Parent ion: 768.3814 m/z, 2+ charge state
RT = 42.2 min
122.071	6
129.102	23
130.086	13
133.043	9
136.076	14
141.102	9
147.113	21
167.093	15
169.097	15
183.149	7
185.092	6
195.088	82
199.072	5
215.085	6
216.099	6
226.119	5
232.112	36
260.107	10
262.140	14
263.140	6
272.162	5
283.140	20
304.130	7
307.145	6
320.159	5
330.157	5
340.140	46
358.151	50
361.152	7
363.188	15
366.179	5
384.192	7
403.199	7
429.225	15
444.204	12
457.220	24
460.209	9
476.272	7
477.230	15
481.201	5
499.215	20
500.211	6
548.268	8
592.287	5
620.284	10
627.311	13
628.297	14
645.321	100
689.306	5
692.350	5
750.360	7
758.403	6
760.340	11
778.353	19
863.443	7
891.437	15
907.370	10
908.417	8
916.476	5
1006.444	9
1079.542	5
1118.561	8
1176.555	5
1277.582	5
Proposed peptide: HGYVYSAIPANTDK [99%]
Molecular formula: C69H102N18O22
Monoisotopic mass: 1534.7416 Da
Cleavages seen: 11 of 13
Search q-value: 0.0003
Order not fixed by the main ion series: H1-G2, S6-A7
Assigned peaks: y1-H2O 129.102 | y1-NH3 130.086 | imm. Y 136.076 | int. PA-CO 141.102 | y1 147.113 | a2 167.093 | int. PA 169.097 | b2 195.088 | int. NT 216.099 | y2 262.140 | int. YV 263.140 | int. SAI 272.162 | int. PAN 283.140 | int. GYV 320.159 | a3 330.157 | b3-H2O 340.140 | b3 358.151 | y3 363.188 | a4 429.225 | b4 457.220 | y4-NH3 460.209 | y4 477.230 | int. PANTD 499.215 | y5 548.268 | a5 592.287 | b5 620.284 | y6-H2O 627.311 | y6-NH3 628.297 | y6 645.321 | b6-H2O 689.306 | a7 750.360 | y7 758.403 | b7-H2O 760.340 | b7 778.353 | a8 863.443 | b8 891.437 | y9 916.476 | y10 1079.542
Further peaks fit a co-eluting peptide: C[+57.0215]VTGIVGNYEHC[+57.0215]K, charge 2, m/z 768.85; its peaks: b2 260.107 | y2 307.145 | b3 361.152 | y3 444.204 | y7 907.370 | y8 1006.444 | y10 1176.555

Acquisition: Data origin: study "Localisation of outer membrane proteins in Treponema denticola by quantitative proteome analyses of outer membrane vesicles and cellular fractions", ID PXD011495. Source species: Treponema denticola ATCC 35405. Experimental condition: strain: ATCC 35405. enzyme=trypsin. Instrument: Q Exactive (fragmentation by HCD).